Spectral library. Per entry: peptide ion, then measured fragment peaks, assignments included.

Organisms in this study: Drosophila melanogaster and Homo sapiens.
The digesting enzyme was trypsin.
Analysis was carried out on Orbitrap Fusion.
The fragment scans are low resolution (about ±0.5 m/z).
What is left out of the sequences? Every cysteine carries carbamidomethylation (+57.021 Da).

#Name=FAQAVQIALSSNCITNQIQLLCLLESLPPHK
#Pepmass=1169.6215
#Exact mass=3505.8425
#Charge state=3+
mass               relative abundance label
========================================================
120.01             12                 imm F
147.07             11                 y1
199.99             13
219.00             8                  b2
236.08             7
271.01             10
284.19             19
299.06             17
342.83             10
347.14             35                 b3
350.12             11
355.41             10
370.13             8
409.10             9
412.17             14
418.04             39                 b4
419.04             12                 b4 iso1
461.35             11
471.16             10
472.08             8
478.22             100                y4
479.27             21                 y4 iso1
489.21             13
500.23             11
517.11             21                 b5
543.19             7
562.15             9
611.13             9
630.22             8
631.27             10
645.44             14
646.21             9
702.18             8
758.26             14                 b7
759.30             9
774.29             9                  y13++
779.21             7
807.30             14                 y7
813.24             8
820.12             8
829.27             8                  b8
830.33             8
920.37             16                 y8
921.44             11                 y8 iso1
942.39             24                 b9
974.06             14
989.56             8
996.01             9
1016.48            10                 y9-NH3
1018.52            11
1030.21            9
1044.24            9
1050.09            10                 y18-H2O++
1091.18            11
1097.51            9
1112.56            12
1113.42            10
1121.80            8
1131.62            9
1160.46            13
1172.24            9
1180.05            9
1193.46            19                 y10
1194.58            11                 y10 iso1
//
P(correct): 99%

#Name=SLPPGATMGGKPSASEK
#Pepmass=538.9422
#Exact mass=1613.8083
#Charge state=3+
mass               relative abundance label
========================================================
120.09             5
129.10             44                 y1-H2O
130.09             12
136.06             14
147.08             14                 y1
157.09             5
173.15             41                 a2
174.16             5
175.11             8
186.14             5
195.07             5
201.10             10                 b2
209.12             8
244.13             6
309.53             14                 y6++
341.26             5
424.27             6
440.02             24                 y14+++
472.30             100                y15+++
473.01             9
479.08             5
496.22             5                  y10++
506.17             8
521.21             8                  y5
524.06             8
525.13             6
527.37             6
530.48             8
555.13             6
556.25             6
600.22             8
602.36             5
608.24             6
609.31             6
611.01             9                  y13++
617.10             7
618.27             25                 y6
619.26             11                 y6 iso1
620.42             7
621.36             5
625.66             5
635.28             8
641.32             5
643.54             11
644.31             6
650.10             7
651.04             6
656.61             5
659.42             47                 y14++
660.22             14
669.22             7
670.39             9                  b15++
671.49             5
676.40             5
685.57             6
686.28             5
700.21             8
702.34             5
707.99             67                 y15++
708.89             12
716.18             5
797.26             7
860.38             6                  y9
868.30             5
//
P(correct): 99%

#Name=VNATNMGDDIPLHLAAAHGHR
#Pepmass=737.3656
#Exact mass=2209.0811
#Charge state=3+
mass               relative abundance label
========================================================
120.00             45
129.10             79
130.09             26
136.01             45
147.08             24
169.01             26
173.06             24
175.10             37                 y1
186.15             23
199.09             25
214.03             55                 b2
229.14             26
244.10             39
285.23             22
340.98             25
342.04             22
369.15             34                 y3
371.39             27
456.17             30
477.23             29
485.20             27                 y9++
537.28             24
541.82             27                 y10++
544.74             26
559.09             26
580.99             28
590.29             52                 y11++
599.24             26
605.22             24
621.38             25                 b12++
628.27             24
634.68             46
638.23             23
646.79             34                 y12++
648.19             37                 y6
649.25             26
650.38             29
670.34             39
695.19             72
714.35             27
719.28             52                 y7
727.92             39
728.82             35
730.98             62
734.28             27
790.40             100                y15++
792.47             22
808.19             24
824.93             49
832.33             37                 y8
855.90             38                 y16++
860.24             24
871.22             24
883.79             24
912.60             44
913.26             35                 y17++
963.54             40                 y18++
969.37             34                 y9
991.83             27
998.94             75                 y19++
1019.38            52
1075.35            25
1092.18            23
1179.51            42                 y11
//
P(correct): 99%